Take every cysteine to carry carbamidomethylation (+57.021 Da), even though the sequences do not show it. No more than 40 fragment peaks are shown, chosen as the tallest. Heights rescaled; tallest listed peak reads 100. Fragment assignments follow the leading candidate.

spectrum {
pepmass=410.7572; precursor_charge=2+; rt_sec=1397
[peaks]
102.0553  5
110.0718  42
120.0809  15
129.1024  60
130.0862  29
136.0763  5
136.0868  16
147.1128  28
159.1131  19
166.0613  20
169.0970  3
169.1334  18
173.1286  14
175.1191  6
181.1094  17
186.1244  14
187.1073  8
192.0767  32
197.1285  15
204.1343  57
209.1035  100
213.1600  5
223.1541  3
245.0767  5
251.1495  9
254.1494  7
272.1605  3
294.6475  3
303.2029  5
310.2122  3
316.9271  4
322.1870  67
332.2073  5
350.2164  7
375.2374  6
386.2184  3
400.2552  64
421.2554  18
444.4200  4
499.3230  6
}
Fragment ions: {"147.1128": "y1 +K", "204.1343": "y2 +G", "303.2029": "y3 +V", "400.2552": "y4 +P", "499.3230": "y5 +V", "375.2374": "y7²⁺ +HL", "209.1035": "b2 +AH", "322.1870": "b3 +L", "421.2554": "b4 +V", "129.1024": "y1-H2O", "130.0862": "y1-NH3", "186.1244": "y2-H2O", "187.1073": "y2-NH3", "181.1094": "a2", "169.1334": "VP-CO internal", "197.1285": "VP internal", "213.1600": "LV internal", "223.1541": "HL-CO internal", "251.1495": "HL internal", "254.1494": "PVG internal", "310.2122": "LVP internal", "350.2164": "HLV internal", "110.0718": "H immonium"}
Proposed sequence: AHLVPVGK
Match probability: 0.99
Monoisotopic mass: 819.4967 Da
Precursor error: +3.9 ppm
Intensity explained: 78%
Bonds covered: 7 of 7
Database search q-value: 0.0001
Protein: Tryptophan--tRNA ligase (trpS, A0A0B7GX31)
Protein positions: 145-152
Observed mass: 819.500 Da
Stretches of unproven order: none

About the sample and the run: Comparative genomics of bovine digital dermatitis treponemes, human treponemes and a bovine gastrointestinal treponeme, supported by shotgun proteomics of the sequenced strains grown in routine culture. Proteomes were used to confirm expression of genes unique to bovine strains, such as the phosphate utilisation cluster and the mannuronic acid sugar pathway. Experimental condition: material: cell pellet. The peptides result from digestion with trypsin. The mass spectrometer was Q Exactive.